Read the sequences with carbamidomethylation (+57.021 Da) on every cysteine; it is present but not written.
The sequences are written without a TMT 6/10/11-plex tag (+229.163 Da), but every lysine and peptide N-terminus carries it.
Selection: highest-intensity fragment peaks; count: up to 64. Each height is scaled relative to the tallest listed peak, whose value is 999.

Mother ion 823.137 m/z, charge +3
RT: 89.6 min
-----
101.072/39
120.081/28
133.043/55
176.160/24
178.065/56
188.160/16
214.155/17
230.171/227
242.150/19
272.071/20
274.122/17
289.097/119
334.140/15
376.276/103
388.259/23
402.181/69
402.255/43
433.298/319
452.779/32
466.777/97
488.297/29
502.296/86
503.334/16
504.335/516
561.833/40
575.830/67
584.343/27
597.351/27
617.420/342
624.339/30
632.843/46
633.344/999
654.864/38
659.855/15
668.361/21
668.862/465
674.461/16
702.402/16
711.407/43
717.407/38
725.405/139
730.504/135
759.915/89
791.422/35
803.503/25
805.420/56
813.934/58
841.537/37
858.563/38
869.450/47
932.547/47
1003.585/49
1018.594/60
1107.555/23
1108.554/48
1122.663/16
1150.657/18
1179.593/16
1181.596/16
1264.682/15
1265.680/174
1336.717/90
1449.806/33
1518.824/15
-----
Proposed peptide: SKEEAFDAICQLIAGK
Confidence: confident
Lower-ranked matches: -
Calculated mass: 2466.3761 Da
Matched intensity: 87%
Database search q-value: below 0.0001
From protein: Tubulin polymerization-promoting protein family member 3 (Tppp3, Q9CRB6)
Position in protein: 91-106
Taxon: Mus musculus
Measured neutral mass: 2466.389 Da
Stretches of unproven order: S1-K2
Peak assignments:
-----
101.072/39 imm(Q)
120.081/28 imm(F)
133.043/55 imm(C(cam))
176.160/24 n/a
178.065/56 n/a
188.160/16 n/a
214.155/17 int QL-CO
230.171/227 tag ion
242.150/19 int QL
272.071/20 n/a
274.122/17 int IC
289.097/119 int CQ
334.140/15 int AFD
376.276/103 y1+
388.259/23 n/a
402.181/69 int ICQ
402.255/43 b3++
433.298/319 y2+
452.779/32 n/a
466.777/97 b4++
488.297/29 n/a
502.296/86 b5++
503.334/16 n/a
504.335/516 y3+
561.833/40 n/a
575.830/67 b6++
584.343/27 n/a
597.351/27 n/a
617.420/342 y4+
624.339/30 b7-H2O++
632.843/46 n/a
633.344/999 b7++
654.864/38 n/a
659.855/15 b8-H2O++
668.361/21 n/a
668.862/465 b8++
674.461/16 b2+
702.402/16 n/a
711.407/43 n/a
717.407/38 n/a
725.405/139 b9++
730.504/135 y5+
759.915/89 y12-NH3++
791.422/35 n/a
803.503/25 b3+
805.420/56 b10++
813.934/58 n/a
841.537/37 y6-NH3+
858.563/38 y6+
869.450/47 b11++
932.547/47 b4+
1003.585/49 b5+
1018.594/60 y7+
1107.555/23 n/a
1108.554/48 n/a
1122.663/16 a6+
1150.657/18 b6+
1179.593/16 n/a
1181.596/16 n/a
1264.682/15 n/a
1265.680/174 b7+
1336.717/90 b8+
1449.806/33 b9+
1518.824/15 y12-NH3+
-----

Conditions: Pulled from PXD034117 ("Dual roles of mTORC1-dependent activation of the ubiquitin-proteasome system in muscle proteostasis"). The analysed material came from Mus musculus. Protease for the digest: trypsin. The spectra were recorded on Q Exactive HF.